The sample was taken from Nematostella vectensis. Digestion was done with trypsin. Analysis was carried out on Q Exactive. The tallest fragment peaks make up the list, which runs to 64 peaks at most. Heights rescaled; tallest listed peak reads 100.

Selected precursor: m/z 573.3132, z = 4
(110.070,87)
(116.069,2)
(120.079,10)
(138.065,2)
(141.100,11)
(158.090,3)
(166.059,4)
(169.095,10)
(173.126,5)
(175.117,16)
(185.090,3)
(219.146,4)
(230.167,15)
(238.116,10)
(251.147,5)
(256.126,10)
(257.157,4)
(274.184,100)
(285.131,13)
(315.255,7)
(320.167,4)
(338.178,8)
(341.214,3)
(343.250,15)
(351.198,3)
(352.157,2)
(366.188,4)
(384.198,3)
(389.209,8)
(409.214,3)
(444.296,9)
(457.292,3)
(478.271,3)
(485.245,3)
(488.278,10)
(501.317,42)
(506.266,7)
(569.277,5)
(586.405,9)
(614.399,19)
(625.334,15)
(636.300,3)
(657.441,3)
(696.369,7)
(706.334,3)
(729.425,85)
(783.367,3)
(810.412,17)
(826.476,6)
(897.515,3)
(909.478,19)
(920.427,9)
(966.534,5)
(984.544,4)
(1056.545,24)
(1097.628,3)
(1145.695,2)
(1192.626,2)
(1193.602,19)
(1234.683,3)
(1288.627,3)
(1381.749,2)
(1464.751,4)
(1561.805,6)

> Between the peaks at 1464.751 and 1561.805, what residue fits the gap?
Gap 97.054: proline (P), residue mass 97.053.

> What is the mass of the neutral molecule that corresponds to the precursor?
Using (m/z − 1.00728) × 4, the mass is 2289.224 Da.

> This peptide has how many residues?
Residues: 19.

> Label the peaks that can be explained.
110.070  imm. H
120.079  imm. F
141.100  int. PA-CO
158.090  y1-NH3
169.095  int. PA
175.117  y1
230.167  tag ion
238.116  int. PAS-H2O
251.147  int. IH
256.126  int. PAS
257.157  y2-NH3
274.184  y2
285.131  int. HF
315.255  a1
320.167  int. SIH-H2O
338.178  int. SIH
343.250  b1
352.157  int. HVD
384.198  int. HFV
389.209  y3
409.214  int. ASIH
444.296  b2
485.245  int. SIHF
488.278  y4
501.317  b3
506.266  int. PASIH
586.405  a4
614.399  b4
625.334  y5
696.369  y6
729.425  b5
810.412  y7
826.476  b6
897.515  b7
909.478  y8
966.534  b8-H2O
984.544  b8
1056.545  y9
1097.628  b9
1193.602  y10
1234.683  b10
1381.749  b11
1464.751  y13
1561.805  y14

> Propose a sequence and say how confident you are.
(+229.16)-ITGLDPASIHFVNAHVDVR (99%)

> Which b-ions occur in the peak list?
b1, b2, b3, b4, b5, b6, b7, b8, b9, b10 and b11.